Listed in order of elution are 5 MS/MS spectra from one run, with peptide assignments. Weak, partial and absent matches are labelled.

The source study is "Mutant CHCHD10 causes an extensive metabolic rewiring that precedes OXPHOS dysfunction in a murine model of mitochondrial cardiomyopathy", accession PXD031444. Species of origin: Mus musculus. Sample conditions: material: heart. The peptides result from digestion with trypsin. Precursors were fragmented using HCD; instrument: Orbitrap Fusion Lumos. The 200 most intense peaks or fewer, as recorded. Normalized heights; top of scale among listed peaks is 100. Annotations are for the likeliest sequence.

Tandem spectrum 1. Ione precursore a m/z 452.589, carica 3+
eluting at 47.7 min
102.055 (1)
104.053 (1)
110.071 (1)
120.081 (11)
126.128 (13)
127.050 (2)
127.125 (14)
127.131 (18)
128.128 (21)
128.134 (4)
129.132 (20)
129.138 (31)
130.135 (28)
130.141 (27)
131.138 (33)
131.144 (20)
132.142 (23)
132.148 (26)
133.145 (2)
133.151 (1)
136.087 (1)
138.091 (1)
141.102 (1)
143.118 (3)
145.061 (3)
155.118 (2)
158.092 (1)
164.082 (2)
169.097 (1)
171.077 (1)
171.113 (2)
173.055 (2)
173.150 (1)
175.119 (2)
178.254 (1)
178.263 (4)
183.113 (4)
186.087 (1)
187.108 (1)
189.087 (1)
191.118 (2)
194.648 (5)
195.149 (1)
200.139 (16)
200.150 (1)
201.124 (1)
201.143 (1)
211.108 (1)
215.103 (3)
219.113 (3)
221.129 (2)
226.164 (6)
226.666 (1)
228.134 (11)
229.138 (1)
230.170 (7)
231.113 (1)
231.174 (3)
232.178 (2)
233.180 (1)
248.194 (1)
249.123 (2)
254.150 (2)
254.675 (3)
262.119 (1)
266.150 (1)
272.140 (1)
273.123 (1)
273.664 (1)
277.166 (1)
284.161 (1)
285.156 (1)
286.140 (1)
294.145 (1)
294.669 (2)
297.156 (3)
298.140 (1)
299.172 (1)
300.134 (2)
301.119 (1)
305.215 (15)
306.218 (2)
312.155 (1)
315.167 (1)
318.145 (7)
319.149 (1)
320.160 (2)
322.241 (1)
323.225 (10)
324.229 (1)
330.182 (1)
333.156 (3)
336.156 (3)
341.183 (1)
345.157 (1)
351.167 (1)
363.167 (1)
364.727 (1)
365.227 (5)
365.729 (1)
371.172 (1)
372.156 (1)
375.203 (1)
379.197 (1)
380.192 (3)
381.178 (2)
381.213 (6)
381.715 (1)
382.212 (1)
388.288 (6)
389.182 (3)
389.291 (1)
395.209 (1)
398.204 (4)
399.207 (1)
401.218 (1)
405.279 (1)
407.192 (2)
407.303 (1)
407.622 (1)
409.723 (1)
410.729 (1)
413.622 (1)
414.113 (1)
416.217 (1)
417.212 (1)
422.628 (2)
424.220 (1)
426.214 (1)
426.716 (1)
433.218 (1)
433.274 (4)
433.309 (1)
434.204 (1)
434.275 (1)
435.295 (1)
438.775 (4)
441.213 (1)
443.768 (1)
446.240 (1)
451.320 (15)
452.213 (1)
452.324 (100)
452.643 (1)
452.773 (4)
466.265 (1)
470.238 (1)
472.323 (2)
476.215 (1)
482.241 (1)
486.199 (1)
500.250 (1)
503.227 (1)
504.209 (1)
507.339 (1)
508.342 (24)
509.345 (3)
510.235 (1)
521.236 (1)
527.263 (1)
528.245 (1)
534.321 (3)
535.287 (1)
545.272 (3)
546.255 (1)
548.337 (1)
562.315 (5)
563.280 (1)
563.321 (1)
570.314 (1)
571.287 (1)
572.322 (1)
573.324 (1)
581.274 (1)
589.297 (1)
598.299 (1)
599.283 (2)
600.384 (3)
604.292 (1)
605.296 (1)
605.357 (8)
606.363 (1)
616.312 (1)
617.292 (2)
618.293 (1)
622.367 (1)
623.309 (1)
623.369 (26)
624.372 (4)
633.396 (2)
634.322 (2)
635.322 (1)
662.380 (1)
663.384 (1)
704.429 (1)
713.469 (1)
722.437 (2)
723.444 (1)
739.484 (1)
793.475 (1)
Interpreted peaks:
tag reporter	131.138
tag reporter	129.138
tag reporter	130.135
tag reporter	130.141
tag reporter	132.148
y(3)+	623.369
y(2)+	508.342
tag reporter	132.142
tag reporter	128.128
tag reporter	131.144
tag reporter	129.132
tag reporter	127.131
a(2)+	200.139
whole tag	305.215
tag reporter	127.125
tag reporter	126.128
imm(F)	120.081
b(2)+	228.134
y(3)-H2O+	605.357
int STF-H2O	318.145
y(1)++	226.164
tag reporter	128.134
b(4)-H2O+	398.204
y(3)+ M+1	624.372
y(2)++	254.675
y(2)+ M+1	509.345
int STF	336.156
b(5)-H2O+	545.272
b(3)-H2O+	297.156
b(6)+	634.322
int STFA	407.192
y(4)+	722.437
b(6)-NH3+	617.292
tag reporter	133.145
whole tag M+1	306.218
int TFA	320.160
b(6)-H2O+	616.312
b(2)-NH3+	211.108
int STF-H2O M+1	319.149
b(3)+	315.167
y(4)-H2O+	704.429
y(5)+	793.475
b(2)+ M+1	229.138
b(5)+	563.280
tag reporter	133.151
b(4)-H2O+ M+1	399.207
y(3)-H2O+ M+1	606.363
y(1)-H2O+	433.309
y(4)+ M+1	723.444
b(6)-NH3+ M+1	618.293
a(2)+ M+1	201.143
y(1)++ M+1	226.666
b(5)-NH3+	546.255
int AVD	286.140
b(4)+	416.217
b(6)+ M+1	635.322
b(3)-NH3+	298.140
a(5)+	535.287
ID: NLSTFAVDGK[TMTpro]
Estimated confidence: 0.99
Theoretical neutral mass: 1354.7417 Da
Bond coverage: 8 of 9
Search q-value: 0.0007
Order taken from the database: N1-L2

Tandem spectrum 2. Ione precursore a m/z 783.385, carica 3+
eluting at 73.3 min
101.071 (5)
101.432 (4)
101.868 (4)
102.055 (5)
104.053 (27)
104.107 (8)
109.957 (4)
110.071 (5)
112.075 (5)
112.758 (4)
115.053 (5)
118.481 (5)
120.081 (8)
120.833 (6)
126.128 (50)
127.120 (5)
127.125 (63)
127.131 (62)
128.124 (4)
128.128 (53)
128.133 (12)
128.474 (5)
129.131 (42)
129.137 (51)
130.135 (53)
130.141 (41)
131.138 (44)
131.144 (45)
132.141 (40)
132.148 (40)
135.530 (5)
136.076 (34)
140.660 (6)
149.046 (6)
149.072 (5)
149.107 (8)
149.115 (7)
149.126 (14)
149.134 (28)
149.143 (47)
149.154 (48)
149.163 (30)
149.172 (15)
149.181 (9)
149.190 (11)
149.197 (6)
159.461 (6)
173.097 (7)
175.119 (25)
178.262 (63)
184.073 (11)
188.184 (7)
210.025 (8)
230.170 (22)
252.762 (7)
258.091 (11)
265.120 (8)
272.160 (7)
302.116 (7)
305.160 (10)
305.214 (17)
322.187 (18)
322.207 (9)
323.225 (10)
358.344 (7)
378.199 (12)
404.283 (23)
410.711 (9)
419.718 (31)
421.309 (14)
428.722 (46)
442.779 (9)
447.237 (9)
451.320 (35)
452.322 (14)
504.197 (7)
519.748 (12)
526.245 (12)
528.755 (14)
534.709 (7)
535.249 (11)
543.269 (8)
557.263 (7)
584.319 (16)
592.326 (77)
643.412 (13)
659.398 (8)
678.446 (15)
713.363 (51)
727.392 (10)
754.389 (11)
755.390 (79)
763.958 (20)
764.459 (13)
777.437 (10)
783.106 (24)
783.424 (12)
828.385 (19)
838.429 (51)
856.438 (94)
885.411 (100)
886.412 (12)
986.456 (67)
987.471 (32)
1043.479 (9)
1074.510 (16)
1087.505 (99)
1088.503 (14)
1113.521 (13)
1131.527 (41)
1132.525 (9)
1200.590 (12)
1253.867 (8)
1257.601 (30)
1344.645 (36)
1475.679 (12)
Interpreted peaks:
y(7)+	885.411
y(9)+	1087.505
b(5)+	856.438
b(4)+	755.390
b(3)+	592.326
y(8)+	986.456
tag reporter	127.125
tag reporter	127.131
tag reporter	128.128
tag reporter	130.135
tag reporter	129.137
y(5)+	713.363
b(5)-H2O+	838.429
tag reporter	126.128
tag reporter	131.144
tag reporter	131.138
tag reporter	129.131
tag reporter	130.141
tag reporter	132.141
tag reporter	132.148
y(12)+	1344.645
imm(Y)	136.076
y(11)+	1257.601
imm(M)	104.053
y(1)+	175.119
y(6)+	828.385
y(2)+	322.187
whole tag	305.214
y(4)+	584.319
y(9)+ M+1	1088.503
y(10)+	1200.590
tag reporter	128.133
y(7)+ M+1	886.412
y(9)-H2O++	535.249
a(4)+	727.392
y(2)-NH3+	305.160
int YT	265.120
imm(F)	120.081
int GLT	272.160
imm(E)	102.055
tag reporter	127.120
tag reporter	128.124
ID: [TMTpro]-GTEYTM[Oxidation]SGLTTGDEYVFR isolated at M+1
Estimated confidence: 0.90
Theoretical neutral mass: 2346.1010 Da
Bond coverage: 14 of 17
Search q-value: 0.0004
Order taken from the database: G1-E3, Y15-V16

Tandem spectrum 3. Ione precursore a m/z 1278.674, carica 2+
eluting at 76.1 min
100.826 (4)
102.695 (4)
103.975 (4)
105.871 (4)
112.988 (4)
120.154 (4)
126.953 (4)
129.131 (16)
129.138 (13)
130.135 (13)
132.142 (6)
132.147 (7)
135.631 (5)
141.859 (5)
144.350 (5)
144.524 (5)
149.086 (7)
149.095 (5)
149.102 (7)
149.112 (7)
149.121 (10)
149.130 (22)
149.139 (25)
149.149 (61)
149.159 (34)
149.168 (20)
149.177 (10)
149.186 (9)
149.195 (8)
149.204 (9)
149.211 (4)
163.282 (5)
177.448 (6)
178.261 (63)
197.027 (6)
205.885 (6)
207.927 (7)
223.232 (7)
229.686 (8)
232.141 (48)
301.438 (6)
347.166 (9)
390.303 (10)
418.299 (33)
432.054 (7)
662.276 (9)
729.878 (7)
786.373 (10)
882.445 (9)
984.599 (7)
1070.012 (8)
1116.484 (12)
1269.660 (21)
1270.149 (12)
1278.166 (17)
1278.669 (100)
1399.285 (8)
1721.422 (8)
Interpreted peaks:
precursor++ M+1	1278.669
y(2)+	232.141
b(1)+	418.299
precursor-NH3++	1269.660
precursor++	1278.166
tag reporter	129.131
tag reporter	130.135
tag reporter	129.138
y(10)+	1116.484
y(14)++	786.373
a(1)+	390.303
y(3)+	347.166
y(6)+	662.276
tag reporter	132.147
b(6)+	984.599
tag reporter	132.142
ID: [TMTpro]-LPLQLDDAIRPEVEGEEDGR isolated at M+1
Estimated confidence: 0.85
Theoretical neutral mass: 2554.3200 Da
Bond coverage: 6 of 19
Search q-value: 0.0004
Order taken from the database: P2-D6, D7-R10, P11-E14, G15-E17, G19-R20

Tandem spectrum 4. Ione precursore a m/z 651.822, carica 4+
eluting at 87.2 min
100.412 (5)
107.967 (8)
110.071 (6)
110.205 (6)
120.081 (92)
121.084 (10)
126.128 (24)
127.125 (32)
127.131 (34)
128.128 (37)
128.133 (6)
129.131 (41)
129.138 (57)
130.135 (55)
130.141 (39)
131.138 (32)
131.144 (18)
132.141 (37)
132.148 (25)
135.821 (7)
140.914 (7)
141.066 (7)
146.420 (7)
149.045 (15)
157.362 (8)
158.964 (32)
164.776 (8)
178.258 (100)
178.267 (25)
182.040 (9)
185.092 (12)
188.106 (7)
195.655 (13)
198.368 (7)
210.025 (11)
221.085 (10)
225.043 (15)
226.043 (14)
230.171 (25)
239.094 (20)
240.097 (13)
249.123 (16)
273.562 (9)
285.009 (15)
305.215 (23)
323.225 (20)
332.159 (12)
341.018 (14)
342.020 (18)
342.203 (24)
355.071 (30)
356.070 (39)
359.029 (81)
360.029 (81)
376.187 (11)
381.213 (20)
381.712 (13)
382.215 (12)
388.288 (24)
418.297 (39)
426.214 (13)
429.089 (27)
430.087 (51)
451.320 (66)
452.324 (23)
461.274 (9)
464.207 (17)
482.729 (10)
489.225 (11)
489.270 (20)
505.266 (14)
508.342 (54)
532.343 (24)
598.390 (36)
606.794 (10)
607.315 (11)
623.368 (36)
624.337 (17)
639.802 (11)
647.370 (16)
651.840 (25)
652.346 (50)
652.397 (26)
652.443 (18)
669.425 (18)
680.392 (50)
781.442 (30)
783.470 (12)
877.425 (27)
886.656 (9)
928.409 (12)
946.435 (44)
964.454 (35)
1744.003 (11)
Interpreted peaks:
imm(F)	120.081
y(1)+	451.320
tag reporter	129.138
tag reporter	130.135
y(2)+	508.342
y(4)+	680.392
b(6)-H2O+	946.435
tag reporter	129.131
tag reporter	130.141
b(1)+	418.297
tag reporter	132.141
tag reporter	128.128
y(3)+	623.368
b(6)+	964.454
tag reporter	127.131
tag reporter	131.138
tag reporter	127.125
y(5)+	781.442
b(5)+	877.425
tag reporter	132.148
tag reporter	126.128
b(2)+	532.343
y(1)+ M+1	452.324
whole tag	305.215
tag reporter	131.144
b(3)+	647.370
imm(F) M+1	121.084
tag reporter	128.133
ID: [TMTpro]-INDDDSFTTFFSETGN[Deamidated]GK[TMTpro]
Estimated confidence: 0.99
Theoretical neutral mass: 2603.2524 Da
Bond coverage: 10 of 17
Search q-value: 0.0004
Order taken from the database: F7-E13

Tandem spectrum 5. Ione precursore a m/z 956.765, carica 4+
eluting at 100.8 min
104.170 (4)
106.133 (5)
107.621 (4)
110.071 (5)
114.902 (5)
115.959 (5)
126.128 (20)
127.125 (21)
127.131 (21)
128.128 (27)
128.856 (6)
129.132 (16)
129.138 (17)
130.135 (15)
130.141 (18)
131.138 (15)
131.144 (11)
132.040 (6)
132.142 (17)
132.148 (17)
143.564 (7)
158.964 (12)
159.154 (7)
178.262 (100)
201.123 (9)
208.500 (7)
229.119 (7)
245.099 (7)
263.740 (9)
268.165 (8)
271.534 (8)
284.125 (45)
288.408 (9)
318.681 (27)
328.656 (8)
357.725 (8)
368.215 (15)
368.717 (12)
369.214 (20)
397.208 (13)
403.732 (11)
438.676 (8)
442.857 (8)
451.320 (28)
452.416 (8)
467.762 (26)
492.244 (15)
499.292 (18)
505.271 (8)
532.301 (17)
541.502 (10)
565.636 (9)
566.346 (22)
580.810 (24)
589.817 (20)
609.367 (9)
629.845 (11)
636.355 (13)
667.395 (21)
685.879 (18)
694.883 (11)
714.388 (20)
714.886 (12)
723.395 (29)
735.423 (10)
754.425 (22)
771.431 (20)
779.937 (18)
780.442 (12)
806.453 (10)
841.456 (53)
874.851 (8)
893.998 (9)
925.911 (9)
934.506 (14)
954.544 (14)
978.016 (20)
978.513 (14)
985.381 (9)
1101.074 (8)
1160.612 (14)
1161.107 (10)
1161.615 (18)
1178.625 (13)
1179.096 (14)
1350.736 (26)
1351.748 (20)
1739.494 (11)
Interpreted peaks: none
ID: not identified